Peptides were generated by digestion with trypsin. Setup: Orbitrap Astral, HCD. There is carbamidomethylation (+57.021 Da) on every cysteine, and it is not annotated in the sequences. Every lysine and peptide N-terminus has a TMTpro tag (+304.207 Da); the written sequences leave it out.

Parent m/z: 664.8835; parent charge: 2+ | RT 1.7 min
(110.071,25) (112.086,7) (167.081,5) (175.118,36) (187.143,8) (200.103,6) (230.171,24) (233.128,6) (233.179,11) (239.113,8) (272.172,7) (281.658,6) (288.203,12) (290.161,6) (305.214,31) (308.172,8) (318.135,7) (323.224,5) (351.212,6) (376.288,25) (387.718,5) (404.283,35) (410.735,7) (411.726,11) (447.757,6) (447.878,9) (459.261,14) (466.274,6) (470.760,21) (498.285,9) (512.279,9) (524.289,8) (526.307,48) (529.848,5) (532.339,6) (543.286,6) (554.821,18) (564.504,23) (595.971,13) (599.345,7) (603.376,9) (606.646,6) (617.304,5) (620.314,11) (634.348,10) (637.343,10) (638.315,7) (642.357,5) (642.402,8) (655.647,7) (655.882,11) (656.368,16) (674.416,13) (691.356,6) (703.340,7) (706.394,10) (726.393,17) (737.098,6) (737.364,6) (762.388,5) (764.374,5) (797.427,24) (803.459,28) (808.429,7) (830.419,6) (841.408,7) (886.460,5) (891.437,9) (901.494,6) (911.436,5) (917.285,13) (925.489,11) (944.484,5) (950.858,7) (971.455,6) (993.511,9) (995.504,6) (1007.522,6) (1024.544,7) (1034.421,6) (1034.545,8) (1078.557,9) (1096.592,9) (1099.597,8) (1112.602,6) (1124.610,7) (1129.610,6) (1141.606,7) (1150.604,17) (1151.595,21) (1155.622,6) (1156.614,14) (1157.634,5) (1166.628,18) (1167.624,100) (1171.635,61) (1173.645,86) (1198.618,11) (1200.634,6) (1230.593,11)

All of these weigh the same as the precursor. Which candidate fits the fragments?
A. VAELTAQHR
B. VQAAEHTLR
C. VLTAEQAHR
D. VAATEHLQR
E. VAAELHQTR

Choice B, VQAAEHTLR.

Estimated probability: 0.99
Fragment assignments:
y4 526.31
y1 175.12
b1 404.28
tag ion 305.21
b5 803.46
a1 376.29
immonium H 110.07
y7 797.43
b6++ 470.76
y6 726.39
precursor-NH3++ 656.37
b4 674.42
y2 288.20
y8 925.49
precursor-H2O++ 655.88
y5-H2O 637.34
b3 603.38
b7-H2O++ 512.28
y5-NH3 638.32
b7-NH3 1024.54
immonium R-NH3 112.09
b2 532.34